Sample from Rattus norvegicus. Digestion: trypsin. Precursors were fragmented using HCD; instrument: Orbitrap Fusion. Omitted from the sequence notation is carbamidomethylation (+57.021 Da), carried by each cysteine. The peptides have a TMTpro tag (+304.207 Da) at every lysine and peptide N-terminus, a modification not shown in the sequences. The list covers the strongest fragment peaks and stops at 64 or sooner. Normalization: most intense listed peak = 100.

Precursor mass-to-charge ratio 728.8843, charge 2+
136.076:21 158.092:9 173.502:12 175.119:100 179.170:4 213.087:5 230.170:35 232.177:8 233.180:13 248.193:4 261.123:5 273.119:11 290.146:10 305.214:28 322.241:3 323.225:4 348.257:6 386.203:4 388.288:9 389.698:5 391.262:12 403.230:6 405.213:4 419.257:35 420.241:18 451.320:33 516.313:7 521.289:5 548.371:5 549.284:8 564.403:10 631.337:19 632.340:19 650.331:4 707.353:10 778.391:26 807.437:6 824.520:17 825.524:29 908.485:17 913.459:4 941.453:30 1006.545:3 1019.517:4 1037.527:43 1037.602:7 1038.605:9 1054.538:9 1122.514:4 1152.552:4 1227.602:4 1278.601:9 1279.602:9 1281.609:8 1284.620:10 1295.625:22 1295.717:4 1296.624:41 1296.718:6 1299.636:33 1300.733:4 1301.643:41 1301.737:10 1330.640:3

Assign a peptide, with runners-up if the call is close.
DETGAYLIDR
Confidence in the match: secure, 99%

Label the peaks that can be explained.
175.119 y_1 | 1037.527 y_9 | 941.453 b_6 | 305.214 cleaved tag | 778.391 b_5 | 136.076 immonium Y | 420.241 b_1 | 908.485 y_8 | 273.119 y_2-17 | 290.146 y_2 | 707.353 b_4 | 1054.538 b_7 | 158.092 y_1-17 | 549.284 b_2 | 516.313 y_4 | 807.437 y_7 | 403.230 y_3 | 521.289 a_2 | 913.459 a_6 | 386.203 y_3-17 | 650.331 b_3 | 1019.517 y_9-18 | 405.213 internal-GAYL

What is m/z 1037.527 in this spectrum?
m/z 1037.527 = y_9; the last 9 residues (ETGAYLIDR), charge 1+.

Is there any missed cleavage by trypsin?
Missed sites: 0.

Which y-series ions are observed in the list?
y1, y2, y3, y4, y7, y8 and y9.